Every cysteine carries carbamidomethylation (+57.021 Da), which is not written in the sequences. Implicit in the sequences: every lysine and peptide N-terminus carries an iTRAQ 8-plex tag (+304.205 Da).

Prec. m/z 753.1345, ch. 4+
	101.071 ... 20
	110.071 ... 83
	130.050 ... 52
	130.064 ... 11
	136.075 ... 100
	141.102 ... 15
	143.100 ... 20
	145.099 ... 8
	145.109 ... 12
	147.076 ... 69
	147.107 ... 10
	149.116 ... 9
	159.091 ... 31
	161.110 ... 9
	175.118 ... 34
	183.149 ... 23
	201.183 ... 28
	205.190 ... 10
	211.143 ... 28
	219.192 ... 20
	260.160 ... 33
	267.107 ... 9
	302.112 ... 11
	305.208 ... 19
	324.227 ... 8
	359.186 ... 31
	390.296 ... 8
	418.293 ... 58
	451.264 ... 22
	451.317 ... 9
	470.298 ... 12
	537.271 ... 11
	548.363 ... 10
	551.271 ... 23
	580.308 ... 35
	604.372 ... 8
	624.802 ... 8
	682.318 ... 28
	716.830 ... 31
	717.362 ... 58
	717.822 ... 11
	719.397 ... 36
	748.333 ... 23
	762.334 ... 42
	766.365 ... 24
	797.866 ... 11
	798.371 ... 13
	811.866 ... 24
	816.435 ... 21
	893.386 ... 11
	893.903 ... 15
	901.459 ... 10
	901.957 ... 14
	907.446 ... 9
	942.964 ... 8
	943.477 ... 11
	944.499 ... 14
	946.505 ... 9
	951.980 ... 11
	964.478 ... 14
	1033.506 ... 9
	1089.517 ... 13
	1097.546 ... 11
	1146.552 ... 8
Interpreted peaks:
* 175.12 = y1
* 451.26 = y3
* 580.31 = y4
* 717.36 = y5
* 359.19 = y5^2+
* 816.44 = y6
* 944.50 = y7
* 1089.52 = y17^2+
* 418.29 = b1
* 604.37 = b2
* 719.40 = b3
* 901.46 = b12^2+
* 951.98 = b13^2+
* 1033.51 = b14^2+
* 1097.55 = b15^2+
* 942.96 = b13-H2O^2+
* 943.48 = b13-NH3^2+
* 390.30 = a1
* 267.11 = int(HE)
* 302.11 = int(WD)
* 101.07 = imm(Q)
* 110.07 = imm(H)
* 136.08 = imm(Y)
* 159.09 = imm(W)
* 901.96 = b12^2+ M+1
Best hit: IWDLNMENRPVETYQVHEYLR (0.99)
Chemical formula: C128[13C]7H205N36[15N]O39S | Monoisotopic mass: 3008.5121 Da | Precursor mass error: -1.1 ppm | Bond coverage: 12 of 20 | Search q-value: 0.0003 | Neutral mass: 3008.509 Da | Order taken from the database: N5-E12, Y19-L20

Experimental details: The digest was prepared with trypsin. The mass spectrometer was Q Exactive.